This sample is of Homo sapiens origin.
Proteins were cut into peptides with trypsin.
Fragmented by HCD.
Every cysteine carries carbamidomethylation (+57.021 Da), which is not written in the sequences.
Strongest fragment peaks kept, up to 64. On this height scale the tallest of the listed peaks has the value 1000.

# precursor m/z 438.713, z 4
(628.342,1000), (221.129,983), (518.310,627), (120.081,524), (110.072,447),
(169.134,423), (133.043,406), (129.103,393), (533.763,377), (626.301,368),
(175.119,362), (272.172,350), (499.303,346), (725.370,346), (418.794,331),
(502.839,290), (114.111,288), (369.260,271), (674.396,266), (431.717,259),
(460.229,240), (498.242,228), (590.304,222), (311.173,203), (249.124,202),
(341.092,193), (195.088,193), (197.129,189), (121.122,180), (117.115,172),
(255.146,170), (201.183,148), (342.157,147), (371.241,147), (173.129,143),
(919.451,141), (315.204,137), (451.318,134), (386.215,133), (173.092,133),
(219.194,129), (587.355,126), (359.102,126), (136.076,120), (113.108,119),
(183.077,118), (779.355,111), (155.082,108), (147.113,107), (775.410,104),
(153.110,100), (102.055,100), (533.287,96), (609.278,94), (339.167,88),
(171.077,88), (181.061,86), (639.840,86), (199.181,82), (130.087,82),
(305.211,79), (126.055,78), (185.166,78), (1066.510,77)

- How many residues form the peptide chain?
  It contains 15 residues.

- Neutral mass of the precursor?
  1750.823 Da, obtained as 4 × (m/z − 1.00728).

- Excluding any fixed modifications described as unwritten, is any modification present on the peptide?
  No, none to report.

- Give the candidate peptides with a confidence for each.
  ESCPVIFGHVQGHER
Confidence: confident
Could also be: n/a

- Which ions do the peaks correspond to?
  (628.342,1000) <unassigned>, (221.129,983) <unassigned>, (518.310,627) <unassigned>, (120.081,524) <imm F>, (110.072,447) <imm H>,
(169.134,423) <unassigned>, (133.043,406) <imm C(cam)>, (129.103,393) <unassigned>, (533.763,377) <y9++>, (626.301,368) <y5+>,
(175.119,362) <y1+>, (272.172,350) <unassigned>, (499.303,346) <unassigned>, (725.370,346) <y6+>, (418.794,331) <unassigned>,
(502.839,290) <unassigned>, (114.111,288) <unassigned>, (369.260,271) <unassigned>, (674.396,266) <unassigned>, (431.717,259) <y7++>,
(460.229,240) <y8++>, (498.242,228) <y4+>, (590.304,222) <y10++>, (311.173,203) <unassigned>, (249.124,202) <unassigned>,
(341.092,193) <unassigned>, (195.088,193) <unassigned>, (197.129,189) <unassigned>, (121.122,180) <unassigned>, (117.115,172) <unassigned>,
(255.146,170) <unassigned>, (201.183,148) <unassigned>, (342.157,147) <int(FGH)>, (371.241,147) <unassigned>, (173.129,143) <unassigned>,
(919.451,141) <y8+>, (315.204,137) <unassigned>, (451.318,134) <unassigned>, (386.215,133) <unassigned>, (173.092,133) <unassigned>,
(219.194,129) <unassigned>, (587.355,126) <unassigned>, (359.102,126) <b3-H2O+>, (136.076,120) <unassigned>, (113.108,119) <unassigned>,
(183.077,118) <unassigned>, (779.355,111) <unassigned>, (155.082,108) <unassigned>, (147.113,107) <unassigned>, (775.410,104) <unassigned>,
(153.110,100) <unassigned>, (102.055,100) <a1+>, (533.287,96) <unassigned>, (609.278,94) <y5-NH3+>, (339.167,88) <unassigned>,
(171.077,88) <unassigned>, (181.061,86) <unassigned>, (639.840,86) <y11++>, (199.181,82) <unassigned>, (130.087,82) <unassigned>,
(305.211,79) <unassigned>, (126.055,78) <unassigned>, (185.166,78) <unassigned>, (1066.510,77) <y9+>

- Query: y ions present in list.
  y1, y4, y5, y6, y7, y8, y9, y10 and y11.

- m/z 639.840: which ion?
  m/z 639.840 is y11++: the last 11 residues (VIFGHVQGHER), charge 2+.

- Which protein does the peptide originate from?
  3'-5' exoribonuclease HELZ2 (HELZ2, Q9BYK8), residues 2710 to 2724.